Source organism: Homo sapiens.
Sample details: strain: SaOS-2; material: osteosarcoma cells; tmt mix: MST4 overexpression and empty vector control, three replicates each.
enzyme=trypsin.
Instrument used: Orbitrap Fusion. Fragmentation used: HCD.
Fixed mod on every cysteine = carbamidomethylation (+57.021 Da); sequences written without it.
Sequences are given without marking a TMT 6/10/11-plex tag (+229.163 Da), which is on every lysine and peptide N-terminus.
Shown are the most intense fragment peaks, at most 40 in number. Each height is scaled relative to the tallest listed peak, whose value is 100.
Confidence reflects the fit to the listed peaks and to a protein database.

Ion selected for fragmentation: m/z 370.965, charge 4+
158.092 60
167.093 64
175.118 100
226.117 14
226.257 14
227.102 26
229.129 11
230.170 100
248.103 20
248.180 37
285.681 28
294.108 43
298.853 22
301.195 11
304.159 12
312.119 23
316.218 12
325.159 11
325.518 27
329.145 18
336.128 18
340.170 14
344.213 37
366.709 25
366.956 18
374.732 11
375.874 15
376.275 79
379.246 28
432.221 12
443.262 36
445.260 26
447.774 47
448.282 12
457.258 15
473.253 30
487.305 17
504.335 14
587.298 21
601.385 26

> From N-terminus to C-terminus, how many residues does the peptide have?
Its length is 8 residues.

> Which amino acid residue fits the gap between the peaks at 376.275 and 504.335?
They sit 128.060 apart, and that matches glutamine (Q) (residue mass 128.059).

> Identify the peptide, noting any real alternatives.
1) NENHRPQK 0.99

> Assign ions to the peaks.
- 230.17: whole tag
- 298.85: y5^3
- 301.20: y3^2
- 316.22: a1
- 344.21: b1
- 366.71: p-NH3^4
- 366.96: p-NH3^4+i
- 376.28: y1
- 379.25: y4^2
- 432.22: b5-NH3^2
- 445.26: a2
- 447.77: y5^2
- 473.25: b2
- 487.31: y2-NH3
- 504.34: y2
- 587.30: b3
- 601.39: y3

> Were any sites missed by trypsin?
Missed sites: 0.

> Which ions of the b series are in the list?
b1, b2 and b3.

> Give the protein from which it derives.
Zinc finger protein DPF3 (DPF3, Q92784), residues 243 to 250.

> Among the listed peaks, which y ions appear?
y1, y2, y3, y4 and y5.